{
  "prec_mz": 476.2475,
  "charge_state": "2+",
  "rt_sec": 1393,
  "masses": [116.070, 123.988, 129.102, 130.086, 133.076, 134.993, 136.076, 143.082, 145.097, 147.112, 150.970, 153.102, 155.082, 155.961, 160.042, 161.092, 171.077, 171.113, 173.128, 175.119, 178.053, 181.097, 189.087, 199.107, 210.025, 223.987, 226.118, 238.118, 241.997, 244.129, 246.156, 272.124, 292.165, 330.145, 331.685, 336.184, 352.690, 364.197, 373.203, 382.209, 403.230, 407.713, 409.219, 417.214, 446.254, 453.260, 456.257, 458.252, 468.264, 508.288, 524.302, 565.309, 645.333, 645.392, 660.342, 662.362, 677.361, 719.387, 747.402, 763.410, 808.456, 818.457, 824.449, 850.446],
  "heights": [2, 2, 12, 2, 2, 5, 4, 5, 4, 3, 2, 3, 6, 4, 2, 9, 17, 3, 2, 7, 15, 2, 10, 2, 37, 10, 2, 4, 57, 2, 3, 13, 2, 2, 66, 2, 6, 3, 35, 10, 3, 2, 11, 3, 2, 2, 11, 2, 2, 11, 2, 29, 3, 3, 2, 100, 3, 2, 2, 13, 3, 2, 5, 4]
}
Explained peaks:
  175.119 y1
  246.156 y2
  409.219 y3
  508.288 y4
  565.309 y5
  662.362 y6
  331.685 y6++
  763.410 y7
  382.209 y7++
  850.446 y8
  189.087 b2
  645.333 y6-NH3
  373.203 y7-H2O++
  417.214 y8-NH3++
  171.077 b2-H2O
  272.124 b3-H2O
  161.092 a2
  155.082 internal-PG
  171.113 internal-TP-CO
  181.097 internal-TP-H2O
  199.107 internal-TP
  136.076 immonium Y
Possible sequences:
1. TSTPGVYAR [99%]
PTMs: none
Chemical formula: C41H66N12O14
Calculated monoisotopic mass: 950.4821 Da
Mass error: -1.8 ppm
Backbone bonds with an ion: 8 of 8
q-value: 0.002
From protein: Chymotrypsinogen A (P00766)
Cleavage: one end was not made by the enzyme
Order not fixed by the main ion series: none

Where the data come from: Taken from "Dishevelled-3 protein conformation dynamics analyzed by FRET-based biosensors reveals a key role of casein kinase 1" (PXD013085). The sample was taken from Homo sapiens. Sample conditions: strain: HEK293; material: immunoprecipitated FLAG-DVL3 gel band from cells; genotype: FLAG-DVL3 overexpression; extract: in-gel trypsin/chymotrypsin digest, unenriched; method: nanoLC-MS/MS DDA HCD, 65 min gradient. Proteins were proteolysed with trypsin. The data were collected using HCD fragmentation.